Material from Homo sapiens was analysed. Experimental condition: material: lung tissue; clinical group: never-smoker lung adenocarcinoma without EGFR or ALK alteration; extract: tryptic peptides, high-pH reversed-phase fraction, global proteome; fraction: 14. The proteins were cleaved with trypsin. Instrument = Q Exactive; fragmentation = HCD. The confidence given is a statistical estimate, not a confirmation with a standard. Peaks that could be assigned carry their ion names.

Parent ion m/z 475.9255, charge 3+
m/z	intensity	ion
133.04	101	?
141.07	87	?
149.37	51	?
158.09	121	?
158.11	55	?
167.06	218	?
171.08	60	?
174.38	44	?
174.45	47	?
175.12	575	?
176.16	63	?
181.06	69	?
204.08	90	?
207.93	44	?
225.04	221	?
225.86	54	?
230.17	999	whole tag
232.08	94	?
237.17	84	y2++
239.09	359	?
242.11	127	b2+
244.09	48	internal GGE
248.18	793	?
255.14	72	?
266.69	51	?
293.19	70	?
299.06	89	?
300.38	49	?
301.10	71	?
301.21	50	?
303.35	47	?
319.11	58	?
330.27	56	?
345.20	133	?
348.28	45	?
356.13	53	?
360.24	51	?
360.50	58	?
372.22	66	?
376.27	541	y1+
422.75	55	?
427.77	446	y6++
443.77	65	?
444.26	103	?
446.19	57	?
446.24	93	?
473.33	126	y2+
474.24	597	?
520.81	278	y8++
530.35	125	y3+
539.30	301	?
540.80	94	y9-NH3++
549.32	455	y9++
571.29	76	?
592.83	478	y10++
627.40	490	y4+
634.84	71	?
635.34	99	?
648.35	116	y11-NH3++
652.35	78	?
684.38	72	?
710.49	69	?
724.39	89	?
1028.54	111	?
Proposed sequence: [Acetyl]-AQSGGEARPGPK[TMT6plex] (confident)
Mods: acetylation on the N-terminus and a TMT 6/10/11-plex tag on K12; Chemical formula: C57[13C]4H101N18[15N]O20; Error: -2.0 ppm; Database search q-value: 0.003; From protein: La-related protein 6 (LARP6, Q9BRS8); Order not fixed by the main ion series: A1-Q2, G5-E6, A7-R8